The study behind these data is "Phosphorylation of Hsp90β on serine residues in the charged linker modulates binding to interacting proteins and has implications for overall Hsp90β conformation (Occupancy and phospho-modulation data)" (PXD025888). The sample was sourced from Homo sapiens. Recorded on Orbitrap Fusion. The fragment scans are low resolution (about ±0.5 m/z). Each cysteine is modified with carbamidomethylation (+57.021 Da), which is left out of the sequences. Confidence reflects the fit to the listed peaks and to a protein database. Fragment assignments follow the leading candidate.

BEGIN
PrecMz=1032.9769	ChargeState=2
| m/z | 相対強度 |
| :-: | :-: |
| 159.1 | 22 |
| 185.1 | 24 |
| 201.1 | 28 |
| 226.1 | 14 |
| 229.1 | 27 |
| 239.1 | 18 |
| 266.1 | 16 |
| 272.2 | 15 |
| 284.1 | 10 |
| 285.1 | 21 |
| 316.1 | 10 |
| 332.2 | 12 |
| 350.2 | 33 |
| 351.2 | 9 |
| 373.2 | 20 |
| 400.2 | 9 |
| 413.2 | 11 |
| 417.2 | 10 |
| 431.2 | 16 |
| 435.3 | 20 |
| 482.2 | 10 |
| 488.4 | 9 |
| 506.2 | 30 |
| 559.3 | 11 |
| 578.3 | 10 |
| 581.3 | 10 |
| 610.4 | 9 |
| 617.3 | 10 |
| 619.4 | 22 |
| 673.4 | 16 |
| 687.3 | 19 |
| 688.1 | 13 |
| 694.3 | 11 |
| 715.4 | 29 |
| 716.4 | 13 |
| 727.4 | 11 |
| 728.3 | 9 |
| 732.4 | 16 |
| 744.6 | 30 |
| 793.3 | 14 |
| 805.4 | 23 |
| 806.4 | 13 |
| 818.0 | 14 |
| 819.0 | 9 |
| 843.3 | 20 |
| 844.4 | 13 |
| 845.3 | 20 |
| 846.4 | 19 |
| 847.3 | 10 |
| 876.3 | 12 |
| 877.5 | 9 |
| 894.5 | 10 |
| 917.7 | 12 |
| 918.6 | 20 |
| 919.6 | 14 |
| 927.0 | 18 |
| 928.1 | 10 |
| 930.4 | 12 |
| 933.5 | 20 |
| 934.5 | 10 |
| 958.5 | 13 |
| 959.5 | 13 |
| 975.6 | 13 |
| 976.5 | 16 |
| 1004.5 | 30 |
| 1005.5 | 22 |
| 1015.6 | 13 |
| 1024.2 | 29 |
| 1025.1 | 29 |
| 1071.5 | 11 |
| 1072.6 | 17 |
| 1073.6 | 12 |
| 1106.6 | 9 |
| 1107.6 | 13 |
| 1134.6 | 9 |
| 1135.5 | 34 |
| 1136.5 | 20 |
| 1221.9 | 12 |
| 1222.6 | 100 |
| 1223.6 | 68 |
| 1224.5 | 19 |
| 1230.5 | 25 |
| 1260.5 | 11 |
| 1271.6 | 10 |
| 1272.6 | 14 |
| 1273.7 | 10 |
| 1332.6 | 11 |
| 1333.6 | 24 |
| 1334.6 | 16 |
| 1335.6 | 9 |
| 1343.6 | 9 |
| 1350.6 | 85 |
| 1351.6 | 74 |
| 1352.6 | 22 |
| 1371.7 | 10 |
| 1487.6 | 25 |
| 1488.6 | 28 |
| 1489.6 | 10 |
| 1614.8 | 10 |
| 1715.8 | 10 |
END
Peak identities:
- 185.1: y1
- 272.2: y2
- 435.3: y3
- 506.2: y4
- 619.4: y5
- 805.4: y6
- 933.5: y7
- 1004.5: y8
- 1135.5: y9
- 1222.6: y10
- 1350.6: y11
- 1487.6: y12
- 744.6: y12²⁺
- 818.0: y13²⁺
- 975.6: y16²⁺
- 229.1: b2
- 316.1: b3
- 431.2: b4
- 578.3: b5
- 715.4: b6
- 843.3: b7
- 930.4: b8
- 1260.5: b11
- 417.2: y3-H2O
- 1333.6: y11-NH3
- 413.2: b4-H2O
- 201.1: a2
- 687.3: a6
- 1024.2: prec-H2O²⁺
- 159.1: imm(W)
- 716.4: b6+i
- 806.4: y6+i
- 844.4: b7+i
- 934.5: y7+i
- 1005.5: y8+i
- 1136.5: y9+i
- 1223.6: y10+i
- 1334.6: y11-NH3+i
- 1351.6: y11+i
- 1488.6: y12+i
Likeliest peptide: DLSDFHQSMAQWLAYSR(+10.01)
Conf.: near certain, 99%
Close rivals: none in contention
Elemental formula: C85[13C]6H131N21[15N]4O28S
Calculated monoisotopic mass: 2063.9399 Da
Precursor error: -0.3 ppm
Explained intensity: 56%
Bonds covered: 16 of 16
Source protein: Protein unc-13 homolog D (UNC13D, Q70J99)
Organism: Homo sapiens
Precursor neutral mass: 2063.939 Da